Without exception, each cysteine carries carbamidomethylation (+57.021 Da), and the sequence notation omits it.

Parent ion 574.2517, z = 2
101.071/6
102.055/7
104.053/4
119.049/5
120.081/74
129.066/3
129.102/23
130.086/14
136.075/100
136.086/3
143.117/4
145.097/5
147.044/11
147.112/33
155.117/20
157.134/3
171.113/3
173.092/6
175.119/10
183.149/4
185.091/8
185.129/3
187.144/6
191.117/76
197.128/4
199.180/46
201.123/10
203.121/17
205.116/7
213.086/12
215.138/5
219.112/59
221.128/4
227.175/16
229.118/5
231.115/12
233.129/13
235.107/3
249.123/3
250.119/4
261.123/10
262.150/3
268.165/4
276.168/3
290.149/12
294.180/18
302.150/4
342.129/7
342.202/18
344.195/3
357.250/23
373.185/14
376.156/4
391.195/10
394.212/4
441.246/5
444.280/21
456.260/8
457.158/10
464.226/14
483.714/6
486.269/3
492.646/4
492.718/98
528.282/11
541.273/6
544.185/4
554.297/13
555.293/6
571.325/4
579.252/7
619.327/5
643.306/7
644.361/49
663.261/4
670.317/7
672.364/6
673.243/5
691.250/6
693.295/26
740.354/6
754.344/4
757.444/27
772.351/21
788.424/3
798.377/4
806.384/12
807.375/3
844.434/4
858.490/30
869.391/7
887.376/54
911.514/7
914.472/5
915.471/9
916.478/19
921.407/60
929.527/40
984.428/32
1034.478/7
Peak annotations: imm(E) 102.06 | imm(F) 120.08 | y1-H2O 129.10 | y1-NH3 130.09 | imm(Y) 136.08 | y1 147.11 | a2 233.13 | b2 261.12 | y2-H2O 276.17 | y2 294.18 | internal-PDE 342.13 | y3 441.25 | internal-PDED 457.16 | y8-H2O++ 483.71 | y8++ 492.72 | y4 528.28 | internal-PDEDS 544.19 | y5 643.31 | y6-H2O 754.34 | y6 772.35 | y7 887.38 | y8 984.43
Potential peptides: {"YPDEDSFFK": "99%"}
PTMs: none
Calculated mass: 1146.4870 Da
Explained intensity: 37%
Bond coverage: 8 of 8
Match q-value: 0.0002
Organism: Marchantia polymorpha
Measured neutral mass: 1146.489 Da
Order not fixed by the main ion series: none
Probable second peptide in the scan: AFATIAESPLK/2 at m/z 574.32, with b2 219.11 | b3 290.15 | y3 357.25 | b4 391.20 | y4 444.28 | y6 644.36 | y7 757.44 | y8 858.49 | y9 929.53

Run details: Sample from Marchantia polymorpha. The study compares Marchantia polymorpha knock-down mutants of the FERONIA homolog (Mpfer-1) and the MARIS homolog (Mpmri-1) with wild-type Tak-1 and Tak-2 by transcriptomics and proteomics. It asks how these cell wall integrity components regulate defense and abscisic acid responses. Experimental condition: run type: fraction series; material: thallus with rhizoids; pooled conditions: Tak-1, Tak-2, Mpfer-1, Mpmri-1; extract: strong cation exchange fractionation; fraction: SCX fraction 6. The proteins were cleaved with trypsin. Spectra from Q Exactive Plus, fragmentation method HCD.